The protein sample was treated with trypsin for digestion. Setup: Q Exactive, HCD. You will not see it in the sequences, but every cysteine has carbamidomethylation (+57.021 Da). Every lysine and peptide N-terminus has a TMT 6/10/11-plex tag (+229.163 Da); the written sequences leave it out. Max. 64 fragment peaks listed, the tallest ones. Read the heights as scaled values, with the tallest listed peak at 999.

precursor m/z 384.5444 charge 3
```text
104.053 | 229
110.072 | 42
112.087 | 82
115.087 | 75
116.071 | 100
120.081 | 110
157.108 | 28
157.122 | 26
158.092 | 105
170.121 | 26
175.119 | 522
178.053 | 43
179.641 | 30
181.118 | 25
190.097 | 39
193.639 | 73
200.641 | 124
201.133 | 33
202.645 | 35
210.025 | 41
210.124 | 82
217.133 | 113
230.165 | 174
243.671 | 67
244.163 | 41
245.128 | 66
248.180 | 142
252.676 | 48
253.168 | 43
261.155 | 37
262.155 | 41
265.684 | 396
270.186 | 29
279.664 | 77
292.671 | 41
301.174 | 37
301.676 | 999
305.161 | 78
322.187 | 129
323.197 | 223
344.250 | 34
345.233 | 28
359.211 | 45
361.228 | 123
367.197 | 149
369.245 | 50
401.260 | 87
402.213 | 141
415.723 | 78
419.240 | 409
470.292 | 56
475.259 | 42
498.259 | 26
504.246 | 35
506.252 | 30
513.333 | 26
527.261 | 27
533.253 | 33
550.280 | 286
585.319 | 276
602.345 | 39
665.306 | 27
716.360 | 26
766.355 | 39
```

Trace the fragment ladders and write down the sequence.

Precursor (3+) at m/z 384.5444: neutral mass 1150.611 Da.

The y ladder begins at 19.018 (water plus a proton) and is read from the C-terminus:
y1 175.119: +156.101 = R
y2 322.187: +147.068 = F
y3 419.240: +97.053 = P
y4 550.280: +131.040 = M
y5 665.306: +115.026 = D
y6 766.355: +101.049 = T
The last y ion falls 385.26 short of MH+, which corresponds to R with the terminal +229.16

With a calculated mass of 1150.612 Da, RTDMPFR is the matched peptide.

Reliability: 0.99
Annotation: 104.053 M immonium | 112.087 R-NH3 immonium | 120.081 F immonium | 157.108 y1-H2O | 158.092 y1-NH3 | 175.119 y1 | 193.639 b1^2 | 210.124 y3^2 | 217.133 int(PF-CO) | 244.163 b2^2 | 245.128 int(PF) | 292.671 b3-H2O^2 | 301.676 b3^2 | 305.161 y2-NH3 | 322.187 y2 | 367.197 b4^2 | 402.213 y3-NH3 | 415.723 b5^2 | 419.240 y3 | 470.292 b2-NH3 | 533.253 y4-NH3 | 550.280 y4 | 585.319 b3-NH3 | 602.345 b3 | 665.306 y5 | 716.360 b4-NH3 | 766.355 y6